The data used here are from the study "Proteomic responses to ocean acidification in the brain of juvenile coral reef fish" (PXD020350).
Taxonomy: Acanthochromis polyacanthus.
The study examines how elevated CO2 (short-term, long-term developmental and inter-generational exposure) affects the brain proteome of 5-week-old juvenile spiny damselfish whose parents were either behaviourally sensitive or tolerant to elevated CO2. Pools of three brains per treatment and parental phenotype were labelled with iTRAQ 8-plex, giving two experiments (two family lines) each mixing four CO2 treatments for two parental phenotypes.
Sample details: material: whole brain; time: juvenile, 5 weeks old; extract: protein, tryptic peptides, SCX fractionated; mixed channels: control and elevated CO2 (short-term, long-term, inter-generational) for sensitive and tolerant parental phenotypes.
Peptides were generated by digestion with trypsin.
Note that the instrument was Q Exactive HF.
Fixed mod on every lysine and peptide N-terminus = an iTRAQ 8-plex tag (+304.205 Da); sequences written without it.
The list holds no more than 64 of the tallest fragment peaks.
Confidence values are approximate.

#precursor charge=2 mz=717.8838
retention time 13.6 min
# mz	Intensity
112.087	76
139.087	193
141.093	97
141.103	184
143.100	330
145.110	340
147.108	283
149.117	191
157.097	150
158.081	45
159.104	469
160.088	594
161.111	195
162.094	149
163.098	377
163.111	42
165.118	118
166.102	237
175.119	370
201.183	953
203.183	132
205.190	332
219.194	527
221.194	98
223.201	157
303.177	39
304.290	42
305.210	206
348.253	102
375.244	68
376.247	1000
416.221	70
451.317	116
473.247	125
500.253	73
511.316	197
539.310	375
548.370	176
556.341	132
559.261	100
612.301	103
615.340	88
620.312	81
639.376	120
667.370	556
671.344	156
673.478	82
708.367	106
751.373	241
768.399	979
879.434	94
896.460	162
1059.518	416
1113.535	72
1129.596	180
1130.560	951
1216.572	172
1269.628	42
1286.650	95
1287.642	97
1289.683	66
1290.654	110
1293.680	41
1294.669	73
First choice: AYQPPTGPSGR (prob. 99%)
PTMs: only the fixed ones; Calculated mass: 1433.7570 Da; Intensity explained: 36%; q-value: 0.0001; Order not shown by the fragments: P5-T6, P8-G10
Peak assignments:
175.12: y1
416.22: y4
473.25: y5
671.34: y7
768.40: y8
896.46: y9
1059.52: y10
376.25: b1
539.31: b2
667.37: b3
751.37: y8-NH3
879.43: y9-NH3
348.25: a1
511.32: a2
639.38: a3
112.09: Imm-R-NH3
305.21: tag ion